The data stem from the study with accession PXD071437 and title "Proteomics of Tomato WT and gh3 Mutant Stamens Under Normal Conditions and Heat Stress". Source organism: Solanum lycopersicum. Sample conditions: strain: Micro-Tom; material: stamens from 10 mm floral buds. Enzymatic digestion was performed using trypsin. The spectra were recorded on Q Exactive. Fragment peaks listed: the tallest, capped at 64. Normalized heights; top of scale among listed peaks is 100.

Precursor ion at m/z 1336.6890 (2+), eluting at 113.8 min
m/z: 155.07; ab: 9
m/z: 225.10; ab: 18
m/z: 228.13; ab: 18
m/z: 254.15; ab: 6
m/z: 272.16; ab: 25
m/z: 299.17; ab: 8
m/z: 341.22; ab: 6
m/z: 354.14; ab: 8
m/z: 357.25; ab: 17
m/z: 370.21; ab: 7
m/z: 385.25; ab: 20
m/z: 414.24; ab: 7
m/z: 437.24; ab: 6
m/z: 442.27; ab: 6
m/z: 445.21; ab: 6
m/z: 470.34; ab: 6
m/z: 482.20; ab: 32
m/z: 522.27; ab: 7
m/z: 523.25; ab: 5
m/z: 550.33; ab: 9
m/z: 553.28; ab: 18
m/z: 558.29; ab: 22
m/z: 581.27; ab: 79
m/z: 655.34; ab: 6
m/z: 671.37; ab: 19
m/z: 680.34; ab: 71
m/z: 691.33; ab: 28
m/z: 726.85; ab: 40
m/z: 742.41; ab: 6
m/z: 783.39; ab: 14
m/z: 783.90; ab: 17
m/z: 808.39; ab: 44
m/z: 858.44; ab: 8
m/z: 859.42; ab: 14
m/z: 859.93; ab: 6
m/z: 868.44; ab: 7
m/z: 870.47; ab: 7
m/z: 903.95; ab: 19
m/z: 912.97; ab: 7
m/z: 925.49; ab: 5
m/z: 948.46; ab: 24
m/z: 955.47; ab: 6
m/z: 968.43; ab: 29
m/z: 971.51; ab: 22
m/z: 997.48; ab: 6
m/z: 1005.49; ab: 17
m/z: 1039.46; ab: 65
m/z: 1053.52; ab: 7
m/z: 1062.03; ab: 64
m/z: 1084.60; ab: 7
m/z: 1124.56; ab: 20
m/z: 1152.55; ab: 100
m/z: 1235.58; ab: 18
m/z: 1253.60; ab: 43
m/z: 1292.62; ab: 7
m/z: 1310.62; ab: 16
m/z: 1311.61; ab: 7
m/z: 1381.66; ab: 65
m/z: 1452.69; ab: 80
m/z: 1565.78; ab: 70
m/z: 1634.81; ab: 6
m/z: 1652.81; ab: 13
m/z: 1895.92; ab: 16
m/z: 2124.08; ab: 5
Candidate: SHEQVVQC(+57.02)AITGAAISTAANLLTGIF (near certain, 99%)
Elemental formula: C116H190N32O38S
Monoisotopic mass: 2671.3640 Da
Intensity explained: 83%
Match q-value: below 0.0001
From protein: Uncharacterized protein (LOC101260856, A0A3Q7EF07)
Protein positions: 148-173
Neutral mass: 2671.363 Da
Order taken from the database: S1-H2, T17-A19, T23-F26
Matched peaks:
437.24 y4
550.33 y5 +L
225.10 b2 +SH
354.14 b3 +E
482.20 b4 +Q
581.27 b5 +V
680.34 b6 +V
808.39 b7 +Q
968.43 b8 +C(+57.02)
1039.46 b9 +A
1152.55 b10 +I
1253.60 b11 +T
1310.62 b12 +G
1381.66 b13 +A
691.33 b13++
1452.69 b14 +A
726.85 b14++
1565.78 b15 +I
783.39 b15++
1652.81 b16 +S
1895.92 b19 +TAA
948.46 b19++
1005.49 b20++ +N
1062.03 b21++ +L
1235.58 b11-H2O
1292.62 b12-H2O
1634.81 b16-H2O
868.44 b17-H2O++
903.95 b18-H2O++
1053.52 b21-NH3++
553.28 a5
228.13 internal-QV
254.15 internal-ITG-H2O
272.16 internal-ITG
299.17 internal-ANL
341.22 internal-NLL
370.21 internal-AANL
385.25 internal-LLTG
442.27 internal-NLLT
783.90 b15++ M+1